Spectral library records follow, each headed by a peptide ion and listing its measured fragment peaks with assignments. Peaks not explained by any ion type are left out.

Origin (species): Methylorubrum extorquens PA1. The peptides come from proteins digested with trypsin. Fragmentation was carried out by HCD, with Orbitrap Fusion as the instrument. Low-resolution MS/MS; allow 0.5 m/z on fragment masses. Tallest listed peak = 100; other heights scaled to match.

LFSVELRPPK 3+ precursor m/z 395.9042
120.14 [100] imm F
129.11 [15] y1-18
233.14 [48] a2
261.12 [8] b2
341.29 [26] y3
370.50 [6] y6(2+)
419.78 [18] y7(2+)
423.26 [6] b7(2+)
463.45 [15] y8(2+)
610.51 [34] y5
611.48 [17] y5 iso1
739.53 [58] y6
740.53 [32] y6 iso1
838.63 [11] y7
925.65 [8] y8
Assignment confidence: 99%

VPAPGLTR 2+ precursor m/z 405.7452
157.20 [4] y1-18
169.10 [43] a2
175.10 [4] y1
197.11 [16] b2
240.14 [2] a3
268.16 [5] b3
272.21 [65] y5(2+)
356.34 [16] y7(2+)
389.22 [4] y3
446.26 [10] y4
447.20 [4] y4 iso1
526.33 [2] y5-17
543.40 [100] y5
544.41 [14] y5 iso1
614.40 [23] y6
615.36 [5] y6 iso1
711.48 [16] y7
712.50 [5] y7 iso1
Assignment confidence: 99%